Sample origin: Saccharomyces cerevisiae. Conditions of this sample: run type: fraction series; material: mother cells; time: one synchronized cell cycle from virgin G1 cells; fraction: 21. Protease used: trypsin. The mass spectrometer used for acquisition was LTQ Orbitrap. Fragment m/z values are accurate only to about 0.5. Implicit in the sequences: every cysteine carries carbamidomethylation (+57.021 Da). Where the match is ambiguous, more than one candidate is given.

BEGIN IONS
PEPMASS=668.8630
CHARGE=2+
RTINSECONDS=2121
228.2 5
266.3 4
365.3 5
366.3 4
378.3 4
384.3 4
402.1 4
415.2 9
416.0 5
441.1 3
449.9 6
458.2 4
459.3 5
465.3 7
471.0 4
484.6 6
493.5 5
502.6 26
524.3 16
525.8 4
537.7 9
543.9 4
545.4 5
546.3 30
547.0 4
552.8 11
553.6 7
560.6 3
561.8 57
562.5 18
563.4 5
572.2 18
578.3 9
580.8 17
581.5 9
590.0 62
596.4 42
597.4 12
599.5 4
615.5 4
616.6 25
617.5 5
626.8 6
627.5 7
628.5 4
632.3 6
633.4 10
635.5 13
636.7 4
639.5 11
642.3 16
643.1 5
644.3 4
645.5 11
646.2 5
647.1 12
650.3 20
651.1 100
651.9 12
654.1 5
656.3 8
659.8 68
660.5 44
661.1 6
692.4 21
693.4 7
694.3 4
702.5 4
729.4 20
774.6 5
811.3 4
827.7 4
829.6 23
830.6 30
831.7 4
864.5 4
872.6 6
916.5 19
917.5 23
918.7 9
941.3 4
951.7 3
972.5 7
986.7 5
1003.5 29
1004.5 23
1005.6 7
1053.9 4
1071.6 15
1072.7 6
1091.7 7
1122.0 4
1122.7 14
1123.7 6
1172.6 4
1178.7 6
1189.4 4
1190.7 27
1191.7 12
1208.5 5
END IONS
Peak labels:
266.3  y2 +LK[+6.0201]
502.6  y4 +HV
616.6  y5 +N
729.4  y6 +I
830.6  y7 +T
917.5  y8 +S
1091.7  y10 +SS
546.3  y10^2+
1178.7  y11 +S
590.0  y11^2+
972.5  b10
1071.6  b11 +V
599.5  y5-NH3
986.7  y9-H2O
228.2  b3-H2O
402.1  b5-H2O
659.8  prec-H2O^2+
617.5  y5 13C
831.7  y7 13C
918.7  y8 13C
1072.7  b11 13C
Shortlist:
1. SASSSSTINHVLK[+6.0201] | 99%
Elemental formula: C49[13C]6H95N17O21 | Calculated mass: 1335.7090 Da | Precursor error: +1.9 ppm | Backbone bonds with an ion: 9 of 12 | Protein: Coronin-like protein (CRN1, Q06440) | Location: 460-472